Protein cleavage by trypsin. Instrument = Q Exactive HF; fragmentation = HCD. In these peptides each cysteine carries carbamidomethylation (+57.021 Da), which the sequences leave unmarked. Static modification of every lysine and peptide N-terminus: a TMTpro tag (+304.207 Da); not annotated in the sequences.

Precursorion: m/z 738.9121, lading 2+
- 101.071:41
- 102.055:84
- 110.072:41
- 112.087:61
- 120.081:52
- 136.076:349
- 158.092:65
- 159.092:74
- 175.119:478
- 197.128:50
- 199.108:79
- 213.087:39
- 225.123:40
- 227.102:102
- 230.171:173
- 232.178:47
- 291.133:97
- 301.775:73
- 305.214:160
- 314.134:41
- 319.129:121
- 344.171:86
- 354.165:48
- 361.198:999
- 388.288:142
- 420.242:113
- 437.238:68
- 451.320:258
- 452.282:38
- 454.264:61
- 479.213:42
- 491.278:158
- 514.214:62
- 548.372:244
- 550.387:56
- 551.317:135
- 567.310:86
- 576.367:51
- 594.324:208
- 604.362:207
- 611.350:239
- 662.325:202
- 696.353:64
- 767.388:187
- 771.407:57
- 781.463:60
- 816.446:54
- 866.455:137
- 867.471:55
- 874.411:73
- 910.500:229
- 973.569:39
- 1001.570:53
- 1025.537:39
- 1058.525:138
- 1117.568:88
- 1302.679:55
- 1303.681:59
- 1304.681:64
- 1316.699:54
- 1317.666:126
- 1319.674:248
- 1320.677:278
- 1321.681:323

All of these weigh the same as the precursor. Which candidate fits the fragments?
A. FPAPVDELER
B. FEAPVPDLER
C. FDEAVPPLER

Choice C (FDEAVPPLER).

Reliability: 90%
Peak annotations: 175.119: y1 | 611.350: y5 | 910.500: y8 | 594.324: y5-NH3 | 767.388: b4 | 305.214: whole tag | 866.455: b5 | 567.310: b2 | 102.055: immonium E | 437.238: PPLE internal | 158.092: y1-NH3 | 696.353: b3 | 1304.681: b9 2nd isotope | 112.087: immonium R-NH3 | 781.463: y7 | 1303.681: b9 isotope | 1302.679: b9 | 120.081: immonium F | 1025.537: y9 | 452.282: b1